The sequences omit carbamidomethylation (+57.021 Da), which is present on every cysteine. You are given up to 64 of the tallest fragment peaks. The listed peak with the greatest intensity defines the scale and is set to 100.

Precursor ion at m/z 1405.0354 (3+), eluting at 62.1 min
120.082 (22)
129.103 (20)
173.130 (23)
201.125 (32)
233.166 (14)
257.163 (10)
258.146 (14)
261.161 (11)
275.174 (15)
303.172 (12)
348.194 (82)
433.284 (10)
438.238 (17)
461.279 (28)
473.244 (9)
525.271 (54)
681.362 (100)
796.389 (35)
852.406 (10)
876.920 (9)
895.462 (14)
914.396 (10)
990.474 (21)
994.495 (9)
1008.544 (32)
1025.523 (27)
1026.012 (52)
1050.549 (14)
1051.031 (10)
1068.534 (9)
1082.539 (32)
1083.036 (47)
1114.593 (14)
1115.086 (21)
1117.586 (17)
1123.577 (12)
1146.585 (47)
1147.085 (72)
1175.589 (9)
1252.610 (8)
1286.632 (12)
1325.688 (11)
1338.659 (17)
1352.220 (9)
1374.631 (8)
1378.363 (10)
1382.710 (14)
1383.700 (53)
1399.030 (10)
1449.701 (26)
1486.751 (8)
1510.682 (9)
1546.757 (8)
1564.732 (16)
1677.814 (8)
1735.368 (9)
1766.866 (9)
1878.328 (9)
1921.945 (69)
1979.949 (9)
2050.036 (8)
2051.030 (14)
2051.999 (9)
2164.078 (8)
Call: SIFIFDEM(+15.99)DKMHAGLIDAIKPFLDYYDLVDGVSYQK
How sure: moderate
Lower-ranked matches: SIFIFDEMDKM(+15.99)HAGLIDAIKPFLDYYDLVDGVSYQK (very low)
Too few site-determining ions to place the modification firmly.
Protein match: Torsin-1A (TOR1A, O14656)
Protein positions: 165-200
Measured neutral mass: 4212.084 Da
Peak identities, taking the likeliest candidate:
120.082 (22) = immonium F
129.103 (20) = y1-H2O
173.130 (23) = a2
201.125 (32) = b2
233.166 (14) = internal-IF-CO
257.163 (10) = y2-H2O
258.146 (14) = y2-NH3
261.161 (11) = internal-IF
275.174 (15) = y2
303.172 (12) = ?
348.194 (82) = b3
433.284 (10) = a4
438.238 (17) = y3
461.279 (28) = b4
473.244 (9) = internal-PFLD
525.271 (54) = y4
681.362 (100) = y6
796.389 (35) = y7
852.406 (10) = ?
876.920 (9) = ?
895.462 (14) = y8
914.396 (10) = ?
990.474 (21) = b17++
994.495 (9) = ?
1008.544 (32) = y9
1025.523 (27) = y17++
1026.012 (52) = ?
1050.549 (14) = ?
1051.031 (10) = ?
1068.534 (9) = ?
1082.539 (32) = b19++
1083.036 (47) = b19++ isotope
1114.593 (14) = ?
1115.086 (21) = ?
1117.586 (17) = y19++
1123.577 (12) = y10
1146.585 (47) = b20++
1147.085 (72) = b20++ isotope
1175.589 (9) = ?
1252.610 (8) = ?
1286.632 (12) = y11
1325.688 (11) = ?
1338.659 (17) = ?
1352.220 (9) = y24++
1374.631 (8) = ?
1378.363 (10) = ?
1382.710 (14) = b24++
1383.700 (53) = p-CH4SO+++
1399.030 (10) = p-H2O+++
1449.701 (26) = y12
1486.751 (8) = ?
1510.682 (9) = b12
1546.757 (8) = ?
1564.732 (16) = y13
1677.814 (8) = y14
1735.368 (9) = ?
1766.866 (9) = b30++
1878.328 (9) = ?
1921.945 (69) = y16
1979.949 (9) = b17
2050.036 (8) = y17
2051.030 (14) = y17 isotope
2051.999 (9) = ?
2164.078 (8) = b19

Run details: Sampled organism(s): Homo sapiens. The proteins had been digested by trypsin. Peptides were fragmented with HCD.